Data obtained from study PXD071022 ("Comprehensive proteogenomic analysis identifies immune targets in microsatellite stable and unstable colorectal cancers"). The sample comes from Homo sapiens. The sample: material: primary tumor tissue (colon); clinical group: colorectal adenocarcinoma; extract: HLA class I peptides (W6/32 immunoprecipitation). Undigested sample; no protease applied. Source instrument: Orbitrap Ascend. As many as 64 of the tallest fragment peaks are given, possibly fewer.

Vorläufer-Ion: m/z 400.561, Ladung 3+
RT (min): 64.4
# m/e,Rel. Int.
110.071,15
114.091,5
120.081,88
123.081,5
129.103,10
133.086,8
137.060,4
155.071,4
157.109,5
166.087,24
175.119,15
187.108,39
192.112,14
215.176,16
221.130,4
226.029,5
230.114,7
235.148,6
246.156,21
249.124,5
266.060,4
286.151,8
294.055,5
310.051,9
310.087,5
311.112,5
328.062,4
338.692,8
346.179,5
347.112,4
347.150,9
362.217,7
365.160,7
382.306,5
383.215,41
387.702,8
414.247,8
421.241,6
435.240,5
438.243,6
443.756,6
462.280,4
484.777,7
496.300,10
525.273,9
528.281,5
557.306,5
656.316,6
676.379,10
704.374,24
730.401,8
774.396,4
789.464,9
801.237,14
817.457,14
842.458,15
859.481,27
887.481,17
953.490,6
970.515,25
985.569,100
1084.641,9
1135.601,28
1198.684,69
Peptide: DVVRSFLHAR - 99%
Formula: C53H86N18O14
Calculated monoisotopic mass: 1198.6571 Da
Cleavages seen: 9 of 9
From protein: 26S proteasome non-ATPase regulatory subunit 3 (PSMD3, O43242)
Protein positions: 225-234
Neutral mass: 1198.661 Da
Stretches of unproven order: none
Fragment matches: 110.071 [imm H], 120.081 [imm F], 157.109 [y1-H2O], 175.119 [y1], 187.108 [a2], 192.112 [y3(2+)], 246.156 [y2], 362.217 [y9(3+)], 383.215 [y3], 435.240 [y7-NH3(2+)], 443.756 [y7(2+)], 484.777 [y8-NH3(2+)], 496.300 [y4], 557.306 [b5], 676.379 [a6], 704.374 [b6], 730.401 [y6], 789.464 [a7], 817.457 [b7], 985.569 [y8], 1084.641 [y9]